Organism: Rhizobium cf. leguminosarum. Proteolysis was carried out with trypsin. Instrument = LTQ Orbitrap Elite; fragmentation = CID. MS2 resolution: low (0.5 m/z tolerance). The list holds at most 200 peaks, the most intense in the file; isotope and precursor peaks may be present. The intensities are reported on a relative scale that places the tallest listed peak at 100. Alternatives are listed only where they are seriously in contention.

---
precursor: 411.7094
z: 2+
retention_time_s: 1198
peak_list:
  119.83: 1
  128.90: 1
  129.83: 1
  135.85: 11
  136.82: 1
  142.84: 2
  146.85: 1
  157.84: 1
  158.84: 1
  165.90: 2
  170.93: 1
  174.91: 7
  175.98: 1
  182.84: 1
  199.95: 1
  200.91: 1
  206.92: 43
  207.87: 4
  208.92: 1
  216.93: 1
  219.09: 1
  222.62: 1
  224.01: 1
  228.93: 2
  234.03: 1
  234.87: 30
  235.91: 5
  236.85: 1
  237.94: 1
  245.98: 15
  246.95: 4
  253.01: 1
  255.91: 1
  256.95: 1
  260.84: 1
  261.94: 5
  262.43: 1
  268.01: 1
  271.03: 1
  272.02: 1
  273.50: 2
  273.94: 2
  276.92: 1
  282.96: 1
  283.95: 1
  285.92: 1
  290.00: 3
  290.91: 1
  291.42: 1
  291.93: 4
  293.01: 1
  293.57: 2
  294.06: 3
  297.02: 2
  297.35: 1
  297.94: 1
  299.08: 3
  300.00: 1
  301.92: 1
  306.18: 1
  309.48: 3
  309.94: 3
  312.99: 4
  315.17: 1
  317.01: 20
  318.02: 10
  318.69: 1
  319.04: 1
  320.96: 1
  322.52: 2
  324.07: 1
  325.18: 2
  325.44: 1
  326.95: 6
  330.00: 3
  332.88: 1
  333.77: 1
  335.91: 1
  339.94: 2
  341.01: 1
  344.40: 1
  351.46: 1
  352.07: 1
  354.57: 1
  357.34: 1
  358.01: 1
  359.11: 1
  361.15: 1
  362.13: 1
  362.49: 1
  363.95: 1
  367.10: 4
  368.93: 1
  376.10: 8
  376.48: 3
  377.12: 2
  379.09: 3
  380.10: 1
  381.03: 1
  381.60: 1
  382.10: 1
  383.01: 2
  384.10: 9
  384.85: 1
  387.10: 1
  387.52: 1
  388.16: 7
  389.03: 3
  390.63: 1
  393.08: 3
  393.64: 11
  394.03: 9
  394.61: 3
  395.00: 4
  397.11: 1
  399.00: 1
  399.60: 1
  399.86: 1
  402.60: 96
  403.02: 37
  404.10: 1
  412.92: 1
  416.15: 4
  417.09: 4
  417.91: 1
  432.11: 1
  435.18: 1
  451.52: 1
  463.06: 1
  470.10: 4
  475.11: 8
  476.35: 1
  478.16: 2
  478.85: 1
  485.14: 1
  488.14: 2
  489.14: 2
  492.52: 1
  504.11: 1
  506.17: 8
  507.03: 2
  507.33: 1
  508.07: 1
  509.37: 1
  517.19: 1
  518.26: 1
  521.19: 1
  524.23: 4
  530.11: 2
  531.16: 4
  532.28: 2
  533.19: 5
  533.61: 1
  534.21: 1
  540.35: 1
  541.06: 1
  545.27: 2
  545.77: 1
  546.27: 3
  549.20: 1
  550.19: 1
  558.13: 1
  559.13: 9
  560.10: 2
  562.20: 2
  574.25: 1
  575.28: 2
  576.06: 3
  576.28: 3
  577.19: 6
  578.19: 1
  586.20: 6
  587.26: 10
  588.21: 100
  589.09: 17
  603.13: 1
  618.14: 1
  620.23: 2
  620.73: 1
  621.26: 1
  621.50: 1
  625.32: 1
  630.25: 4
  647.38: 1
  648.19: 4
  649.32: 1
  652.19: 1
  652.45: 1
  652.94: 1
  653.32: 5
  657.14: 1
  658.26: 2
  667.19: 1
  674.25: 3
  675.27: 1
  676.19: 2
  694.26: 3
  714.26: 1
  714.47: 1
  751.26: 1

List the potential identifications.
{"AYGDVAAR": "99%"}

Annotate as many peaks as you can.
m/z 174.91: y_1
m/z 245.98: y_2
m/z 317.01: y_3
m/z 416.15: y_4
m/z 531.16: y_5
m/z 588.21: y_6
m/z 376.10: y_7^2
m/z 234.87: b_2
m/z 291.93: b_3
m/z 506.17: b_5
m/z 577.19: b_6
m/z 648.19: b_7
m/z 273.94: b_3-18
m/z 488.14: b_5-18
m/z 559.13: b_6-18
m/z 206.92: a_2
m/z 402.60: parent-18^2
m/z 135.85: Imm-Y
m/z 507.03: b_5 M+1
m/z 532.28: y_5 M+1
m/z 560.10: b_6-18 M+1
m/z 578.19: b_6 M+1
m/z 589.09: y_6 M+1
m/z 649.32: b_7 M+1

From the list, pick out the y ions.
y1, y2, y3, y4, y5, y6 and y7.

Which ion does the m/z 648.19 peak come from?
What appears at m/z 648.19 is b_7, namely the first 7 residues (AYGDVAA), charge 1+.

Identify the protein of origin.
ABC transporter substrate-binding protein (CUJ84_pRLN4000070, A0A2K9ZIB6, Rhizobium leguminosarum), residues 45 to 52; the same sequence is also encoded elsewhere (other genes: 10).

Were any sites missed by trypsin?
The peptide contains none.